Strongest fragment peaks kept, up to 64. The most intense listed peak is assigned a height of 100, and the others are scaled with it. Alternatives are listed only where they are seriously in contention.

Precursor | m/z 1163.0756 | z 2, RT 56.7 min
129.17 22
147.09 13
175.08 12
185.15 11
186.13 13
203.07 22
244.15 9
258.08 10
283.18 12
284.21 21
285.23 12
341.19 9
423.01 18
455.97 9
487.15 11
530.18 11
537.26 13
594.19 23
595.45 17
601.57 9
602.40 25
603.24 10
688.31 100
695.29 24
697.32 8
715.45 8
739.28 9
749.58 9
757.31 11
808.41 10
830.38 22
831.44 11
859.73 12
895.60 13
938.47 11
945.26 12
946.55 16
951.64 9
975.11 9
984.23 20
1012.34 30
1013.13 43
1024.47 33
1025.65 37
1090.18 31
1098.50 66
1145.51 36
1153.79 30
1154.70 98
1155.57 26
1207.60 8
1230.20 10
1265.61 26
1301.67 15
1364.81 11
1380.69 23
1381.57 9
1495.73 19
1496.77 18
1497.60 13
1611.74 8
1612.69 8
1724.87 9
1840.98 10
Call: TTVGKDLDDDLKSELTGNFEK
Conf.: 0.99
PTMs: none
Chemical formula: C99H161N25O39
Calculated mass: 2324.1384 Da
Precursor error: -0.7 ppm
Explained intensity: 47%
Bonds covered: 15 of 20
Protein match: Annexin (anxa4.L, Q90X16)
Protein positions: 60-80
Taxon: Xenopus laevis
Precursor neutral mass: 2324.137 Da
Stretches of unproven order: V3-G4, L11-K12, S13-E14, N18-F19
Peak assignments: b19^2+ = 1025.65; a11 = 1145.51; y9 = 1024.47; b20^2+ = 1090.18; prec-H2O^2+ = 1153.79; y11 = 1265.61; b6 = 602.40; y6 = 695.29; y5 = 594.19; y12 = 1380.69; b8 = 830.38; b2 = 203.07; b3-H2O = 284.21; y17^2+ = 984.23; y13 = 1495.73; y13 isotope = 1496.77; b12 = 1301.67; y4 = 537.26; y1 = 147.09; a2 = 175.08; b5 = 487.15; b8 isotope = 831.44; b2-H2O = 185.15; b6 isotope = 603.24; y7 = 808.41; y2-H2O = 258.08; y17-H2O^2+ = 975.11; y12 isotope = 1381.57; y13-H2O^2+ = 739.28; b4-H2O = 341.19; b7-H2O = 697.32; b7 = 715.45

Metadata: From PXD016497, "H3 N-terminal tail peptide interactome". Sample source (organism): Xenopus laevis. Conditions of this sample: material: egg extract; extract: biotinylated H3.3 N-terminal tail peptide pull-down, streptavidin beads. Proteins were cut into peptides with trypsin. Note that the data were acquired on Orbitrap Fusion with HCD fragmentation. The fragment scans are low resolution (about ±0.5 m/z).